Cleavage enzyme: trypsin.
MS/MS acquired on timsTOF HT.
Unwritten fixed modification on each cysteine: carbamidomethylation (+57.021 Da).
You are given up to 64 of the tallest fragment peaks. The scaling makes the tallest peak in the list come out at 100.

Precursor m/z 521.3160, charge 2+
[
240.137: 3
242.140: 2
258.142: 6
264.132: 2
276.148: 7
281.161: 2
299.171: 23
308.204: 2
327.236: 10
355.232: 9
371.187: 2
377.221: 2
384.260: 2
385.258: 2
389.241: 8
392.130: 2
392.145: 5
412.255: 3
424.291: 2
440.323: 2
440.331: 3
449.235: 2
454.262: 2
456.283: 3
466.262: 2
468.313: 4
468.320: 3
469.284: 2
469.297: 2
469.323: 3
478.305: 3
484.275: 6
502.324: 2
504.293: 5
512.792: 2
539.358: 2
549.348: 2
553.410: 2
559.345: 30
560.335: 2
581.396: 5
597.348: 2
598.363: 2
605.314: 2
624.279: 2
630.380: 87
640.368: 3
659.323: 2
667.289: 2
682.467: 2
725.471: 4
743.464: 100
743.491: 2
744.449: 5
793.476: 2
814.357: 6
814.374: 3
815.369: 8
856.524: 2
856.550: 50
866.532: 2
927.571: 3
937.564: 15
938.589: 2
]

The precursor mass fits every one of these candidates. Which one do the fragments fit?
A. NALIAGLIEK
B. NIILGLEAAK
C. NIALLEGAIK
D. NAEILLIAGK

(A)
The b and y ions that match come to 8 for A, 1 for B, 5 for C and 2 for D.

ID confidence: 99%
Peak identities: [(389.241, "y3"), (502.324, "y4"), (559.345, "y5"), (630.380, "y6"), (743.464, "y7"), (856.550, "y8"), (299.171, "b3"), (412.255, "b4"), (258.142, "y2-H2O"), (281.161, "b3-H2O"), (466.262, "b5-NH3"), (384.260, "a4"), (355.232, "internal-LIAG")]